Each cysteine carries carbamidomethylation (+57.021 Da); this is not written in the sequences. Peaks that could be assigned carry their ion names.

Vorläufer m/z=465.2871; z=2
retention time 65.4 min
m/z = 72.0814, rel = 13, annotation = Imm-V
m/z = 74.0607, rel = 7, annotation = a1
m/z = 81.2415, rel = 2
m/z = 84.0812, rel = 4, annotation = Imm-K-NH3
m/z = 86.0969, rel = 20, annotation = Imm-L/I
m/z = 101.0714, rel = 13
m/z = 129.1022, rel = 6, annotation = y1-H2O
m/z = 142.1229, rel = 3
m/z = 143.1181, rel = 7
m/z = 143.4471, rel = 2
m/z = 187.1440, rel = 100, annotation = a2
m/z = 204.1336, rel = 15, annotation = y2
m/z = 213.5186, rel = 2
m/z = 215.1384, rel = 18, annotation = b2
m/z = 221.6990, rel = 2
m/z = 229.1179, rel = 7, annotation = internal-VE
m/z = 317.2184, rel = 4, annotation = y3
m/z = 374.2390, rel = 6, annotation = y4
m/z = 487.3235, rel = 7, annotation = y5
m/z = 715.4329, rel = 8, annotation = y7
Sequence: TLVELGIGK
Reliability: 99%
Modifications: none | Elemental formula: C42H76N10O13 | Calculated monoisotopic mass: 928.5593 Da | Precursor error: +0.3 ppm | Share of listed intensity explained: 87% | Bond coverage: 5 of 8 | Neutral mass: 928.560 Da | Residues whose order the peaks leave open: T1-L2, V3-E4, G8-K9

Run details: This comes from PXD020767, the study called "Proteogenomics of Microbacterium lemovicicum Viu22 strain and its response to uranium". This one is from Microbacterium sp. LEw-1055. Conditions of this sample: strain: Viu22. Enzyme: trypsin. Instrument = Q Exactive HF.